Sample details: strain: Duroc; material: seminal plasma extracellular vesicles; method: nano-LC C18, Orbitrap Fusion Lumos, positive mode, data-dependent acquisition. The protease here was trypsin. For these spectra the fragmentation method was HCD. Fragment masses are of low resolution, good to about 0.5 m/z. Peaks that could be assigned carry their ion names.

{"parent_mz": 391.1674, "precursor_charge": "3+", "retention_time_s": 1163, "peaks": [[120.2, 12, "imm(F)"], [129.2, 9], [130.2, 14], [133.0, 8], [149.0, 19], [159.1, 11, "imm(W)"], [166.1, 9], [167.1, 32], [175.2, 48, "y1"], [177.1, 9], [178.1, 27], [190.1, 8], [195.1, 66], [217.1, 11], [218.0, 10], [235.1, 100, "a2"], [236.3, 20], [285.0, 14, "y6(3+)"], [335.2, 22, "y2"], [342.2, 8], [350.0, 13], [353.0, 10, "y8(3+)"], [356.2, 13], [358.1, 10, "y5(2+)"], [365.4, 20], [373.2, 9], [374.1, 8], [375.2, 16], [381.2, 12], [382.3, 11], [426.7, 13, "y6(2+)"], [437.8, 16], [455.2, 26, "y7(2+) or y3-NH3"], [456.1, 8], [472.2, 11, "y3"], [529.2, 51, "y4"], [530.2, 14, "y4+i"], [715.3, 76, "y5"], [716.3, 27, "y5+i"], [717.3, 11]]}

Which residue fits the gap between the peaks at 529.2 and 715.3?
The peaks are 186.1 apart, matching tryptophan (W) with residue mass 186.1.

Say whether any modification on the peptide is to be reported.
Reportable modification: yes; carbamidomethylation on C8.

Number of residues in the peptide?
The peptide has 9 residues.

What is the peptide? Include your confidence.
DFGHWGHC[Carbamidomethyl]R (confidence 0.99)

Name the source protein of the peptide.
Seminal plasma acrosin inhibitor A1 (P00999), residues 50 to 58; the same sequence is also encoded elsewhere (other genes: 21).